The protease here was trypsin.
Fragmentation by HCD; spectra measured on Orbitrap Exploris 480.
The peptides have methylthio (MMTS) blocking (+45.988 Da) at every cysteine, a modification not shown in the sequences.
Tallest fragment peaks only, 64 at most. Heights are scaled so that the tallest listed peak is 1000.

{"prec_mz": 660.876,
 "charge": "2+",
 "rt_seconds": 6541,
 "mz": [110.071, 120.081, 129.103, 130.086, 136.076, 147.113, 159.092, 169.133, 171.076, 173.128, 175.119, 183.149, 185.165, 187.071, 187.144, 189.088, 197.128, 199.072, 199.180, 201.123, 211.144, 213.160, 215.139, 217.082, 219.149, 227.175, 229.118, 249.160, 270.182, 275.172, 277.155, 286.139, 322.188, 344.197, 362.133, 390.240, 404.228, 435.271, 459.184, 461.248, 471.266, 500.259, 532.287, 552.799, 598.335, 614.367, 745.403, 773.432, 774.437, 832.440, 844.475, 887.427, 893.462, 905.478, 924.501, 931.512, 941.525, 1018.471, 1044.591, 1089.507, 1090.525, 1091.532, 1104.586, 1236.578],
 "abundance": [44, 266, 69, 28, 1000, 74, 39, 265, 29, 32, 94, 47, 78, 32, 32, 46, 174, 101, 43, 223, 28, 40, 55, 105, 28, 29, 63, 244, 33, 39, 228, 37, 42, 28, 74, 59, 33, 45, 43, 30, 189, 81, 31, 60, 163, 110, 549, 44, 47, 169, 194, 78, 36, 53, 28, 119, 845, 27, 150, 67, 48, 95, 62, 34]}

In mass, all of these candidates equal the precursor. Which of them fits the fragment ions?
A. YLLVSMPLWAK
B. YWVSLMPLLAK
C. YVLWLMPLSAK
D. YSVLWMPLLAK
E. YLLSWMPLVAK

Option A: YLLVSMPLWAK.

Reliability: 99%
Matched peaks:
136.076,imm. Y
745.403,y6
249.160,a2
277.155,b2
201.123,y2-NH3
832.440,y7
1044.591,y9
931.512,y8
614.367,y5
185.165,int. LV-CO
147.113,y1
129.103,y1-H2O
390.240,b3
183.149,int. PL-CO
199.180,int. LL-CO
213.160,int. LV
159.092,imm. W
404.228,y3
227.175,int. LL
211.144,int. PL
130.086,y1-NH3
Further peaks fit a co-eluting peptide: DLGEMLQAWGAK, charge 2, m/z 659.83; its peaks: b2 229.118, y3 275.172, b3 286.139, y4 461.248, y5 532.287, y7 773.432